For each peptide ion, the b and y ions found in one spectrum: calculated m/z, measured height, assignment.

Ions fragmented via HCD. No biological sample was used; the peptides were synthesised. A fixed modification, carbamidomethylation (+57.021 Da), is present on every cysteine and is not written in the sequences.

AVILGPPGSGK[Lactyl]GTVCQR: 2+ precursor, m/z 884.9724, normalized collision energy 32
171.113	22	b2
175.119	12	y1
284.197	44	b3
303.178	4	y2
397.281	4	b4
454.302	3	b5
525.303	1	b11^2+
532.761	1	y9^2+
551.355	1	b6
648.408	1	b7
686.836	100	y13^2+
792.461	1	b9
849.454	1	y16^2+
977.483	2	y8
1049.599	1	b11
1064.515	1	y9
1121.537	3	y10
1306.737	1	b14
1372.664	29	y13

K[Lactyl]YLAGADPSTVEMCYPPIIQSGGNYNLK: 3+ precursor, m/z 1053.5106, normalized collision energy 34
147.113	24	y1
364.187	19	b2
477.271	21	b3
537.303	10	y4
548.308	15	b4
676.366	15	b6
700.880	53	y13^2+
765.389	10	y7
791.393	29	b7
852.421	26	y8
927.948	11	y16^2+
980.480	16	y9
1076.526	13	b10
1093.564	34	y10
1303.700	22	y12
1400.753	100	y13

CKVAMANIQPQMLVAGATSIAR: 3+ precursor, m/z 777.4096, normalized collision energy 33
175.119	19	y1
446.272	6	y4
547.320	16	y5
621.310	12	b11^2+
657.864	31	y13^2+
675.378	44	y7
746.416	73	y8
845.484	46	y9
958.568	41	y10
1016.502	7	b9
1089.609	44	y11
1217.667	13	y12
1314.720	100	y13

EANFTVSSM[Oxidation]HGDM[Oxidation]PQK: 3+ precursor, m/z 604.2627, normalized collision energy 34
147.113	37	y1
201.087	27	b2
275.171	9	y2
315.130	26	b3
372.224	64	y3
414.687	16	y7^2+
462.198	4	b4
488.205	11	y8^2+
519.260	37	y4
531.721	19	y9^2+
575.237	100	y10^2+
624.771	61	y11^2+
634.286	21	y5
675.295	80	y12^2+
691.308	54	y6
748.829	15	y13^2+
805.851	6	y14^2+
828.367	46	y7
975.402	5	y8
1062.434	12	y9
1149.466	35	y10
1248.535	7	y11

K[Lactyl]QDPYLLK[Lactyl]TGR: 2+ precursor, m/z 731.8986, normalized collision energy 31
175.119	46	y1
232.140	2	y2
329.182	46	b2
333.188	15	y3
444.209	66	b3
461.771	3	y7^2+
533.304	19	y4
644.843	4	b10^2+
646.388	18	y5
704.325	1	b5
759.472	16	y6
817.409	5	b6
922.536	6	y7
930.493	1	b7
1019.588	100	y8
1134.615	52	y9
1262.674	4	y10

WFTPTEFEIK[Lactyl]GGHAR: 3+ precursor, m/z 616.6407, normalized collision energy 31
175.119	64	y1
192.111	2	y3^2+
220.622	3	y4^2+
246.156	18	y2
334.155	23	b2
349.191	21	y6^2+
383.215	15	y3
405.733	6	y7^2+
435.203	12	b3
440.236	21	y4
470.254	4	y8^2+
497.258	100	y5
532.255	2	b4
543.788	13	y9^2+
608.309	12	y10^2+
658.833	15	y11^2+
697.374	70	y6
707.360	46	y12^2+
757.884	16	y13^2+
810.458	48	y7
831.418	6	y14^2+
837.402	3	b14^2+
939.501	31	y8
1038.457	1	b8
1086.569	31	y9
1151.541	2	b9
1215.612	12	y10
1316.659	14	y11
1413.712	3	y12

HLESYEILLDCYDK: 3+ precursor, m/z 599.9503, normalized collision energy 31
147.113	31	y1
251.150	27	b2
262.140	32	y2
380.193	7	b3
407.176	3	y6^2+
425.203	16	y3
436.711	2	b7^2+
467.225	23	b4
585.234	27	y4
630.288	22	b5
700.261	57	y5
759.331	99	b6
813.345	100	y6
872.415	59	b7
926.429	57	y7
985.499	19	b8
1039.513	3	y8

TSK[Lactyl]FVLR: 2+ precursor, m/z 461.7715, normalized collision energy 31
175.119	37	y1
189.087	19	b2
288.203	20	y2
367.732	27	y5^2+
387.271	31	y3
389.203	14	b3
411.248	14	y6^2+
534.340	100	y4
536.271	3	b4
635.340	1	b5
734.456	55	y5
821.488	21	y6